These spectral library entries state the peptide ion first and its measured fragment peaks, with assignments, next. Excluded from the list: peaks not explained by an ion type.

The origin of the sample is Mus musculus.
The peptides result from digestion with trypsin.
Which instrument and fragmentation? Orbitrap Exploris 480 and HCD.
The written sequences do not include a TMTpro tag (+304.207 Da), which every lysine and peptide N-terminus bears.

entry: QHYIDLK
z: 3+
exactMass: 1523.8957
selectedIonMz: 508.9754
mass: [110.072,136.076,273.136,277.157,285.670,301.130,305.215,367.203,405.279,433.274,451.321,481.258,542.339,564.406,570.335,679.434,705.403,733.399,792.519,961.510]
I: [991,877,38,18,329,37,81,54,142,999,207,34,215,160,515,158,37,53,98,40]
ann: ["imm. H","imm. Y","internal HY-CO","b2-NH3 2+","b2 2+","internal HY","tag ion","b3 2+","a1","b1","y1","b5 2+","a2","y2","b2","y3","a3","b3","y4","b5"]
Confidence in the match: 0.99

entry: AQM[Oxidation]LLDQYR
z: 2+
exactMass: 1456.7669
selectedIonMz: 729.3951
mass: [101.072,112.088,136.076,158.093,175.120,305.215,321.156,338.183,348.256,376.252,448.232,449.216,466.243,476.317,504.312,564.242,581.272,587.352,634.324,651.349,697.396,700.437,890.475,928.547,1018.537,1266.650]
I: [39,60,186,136,413,429,74,53,83,248,106,55,999,83,173,46,96,158,78,87,569,95,71,160,82,26]
ann: ["imm. Q","imm. R-NH3","imm. Y","y1-NH3","y1","tag ion","y2-NH3","y2","a1","b1","y3-H2O","y3-NH3","y3","a2","b2","y4-NH3","y4","b3-CH4SO","b3-NH3","b3","precursor-CH4SO 2+","b4-CH4SO","y7-CH4SO","b6-CH4SO","y8-CH4SO","b8-NH3"]
Confidence in the match: 0.99

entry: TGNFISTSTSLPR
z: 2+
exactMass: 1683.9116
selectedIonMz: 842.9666
mass: [112.088,120.082,158.093,175.120,254.162,255.146,272.173,305.215,319.141,368.231,378.267,385.257,406.263,463.285,472.290,549.334,573.338,577.330,660.370,696.404,724.399,761.419,809.490,833.962,837.484,848.451,906.506,907.492,924.517,961.536,1007.552,1025.564,1094.585,1108.604,1112.598,1195.636,1205.622,1222.648,1279.669,1282.667,1300.678,1395.751,1493.782,1494.780]
I: [146,148,137,331,53,938,735,348,99,116,86,236,419,116,253,104,163,529,217,297,999,229,140,223,624,648,138,146,284,366,86,92,58,310,64,75,127,171,597,163,94,63,71,100]
ann: ["imm. R-NH3","imm. F","y1-NH3","y1","y2-H2O","y2-NH3","y2","tag ion","internal GNF","y3-NH3","a1","y3","b1","b2","y4","a3","y5","b3","y6","a4","b4","y7","a5","precursor-H2O 2+","b5","y8","b6-H2O","b6-NH3","b6","y9","b7-H2O","b7","b8-H2O","y10","b8","b9-H2O","y11-NH3","y11","y12","b10-H2O","b10","b11-H2O","b12-NH3","b12-NH3 iso1"]
Confidence in the match: 0.99

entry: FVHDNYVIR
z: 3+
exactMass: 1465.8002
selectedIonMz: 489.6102
mass: [110.072,112.088,120.082,136.076,157.109,158.093,175.120,185.166,209.141,213.160,230.078,235.145,237.135,250.120,253.094,263.139,271.177,278.115,288.204,305.215,344.710,352.163,367.138,370.246,377.183,387.273,393.142,402.224,424.289,452.284,458.737,459.246,492.211,523.359,530.203,540.778,550.335,551.354,647.354,664.381,761.397,762.381,779.408,899.441,916.468,1015.537]
I: [999,30,86,76,10,57,346,26,13,14,106,18,23,42,87,16,96,48,67,93,41,10,22,19,46,64,98,101,155,576,65,85,26,88,19,11,80,366,52,291,15,29,243,16,110,54]
ann: ["imm. H","imm. R-NH3","imm. F","imm. Y","y1-H2O","y1-NH3","y1","internal VI-CO","internal VH-CO","internal VI","internal DN","internal YV-CO","internal VH","internal NY-CO","internal HD","internal YV","y2-NH3","internal NY","y2","tag ion","b3 2+","internal VHD","internal HDN","y3-NH3","internal NYV","y3","internal DNY","b4 2+","a1","b1","y7 2+","b5 2+","internal DNYV","a2","internal HDNY","b6 2+","y4","b2","y5-NH3","y5","y6-H2O","y6-NH3","y6","y7-NH3","y7","y8"]
Confidence in the match: 0.99

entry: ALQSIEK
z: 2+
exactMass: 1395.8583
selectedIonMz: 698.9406
mass: [198.089,216.099,242.151,305.215,311.173,329.183,348.257,376.252,451.322,461.342,489.338,562.355,580.366,589.403,617.397,676.435,686.420,689.933,693.451,704.430,762.473,780.484,789.520,799.505,817.515,890.532,891.514,908.543,918.562,929.530,946.558,1021.627]
I: [16,17,63,518,64,58,302,999,666,75,549,90,545,124,617,97,144,34,185,529,57,496,93,115,286,77,154,190,48,40,318,232]
ann: ["internal QS-H2O","internal QS","internal LQ","tag ion","internal LQS-H2O","internal LQS","a1","b1","y1","a2","b2","y2-H2O","y2","a3","b3","a4","b4-H2O","precursor-H2O 2+","y3","b4","y4-H2O","y4","a5","b5-H2O","b5","y5-H2O","y5-NH3","y5","a6","b6-NH3","b6","y6"]
Confidence in the match: 0.99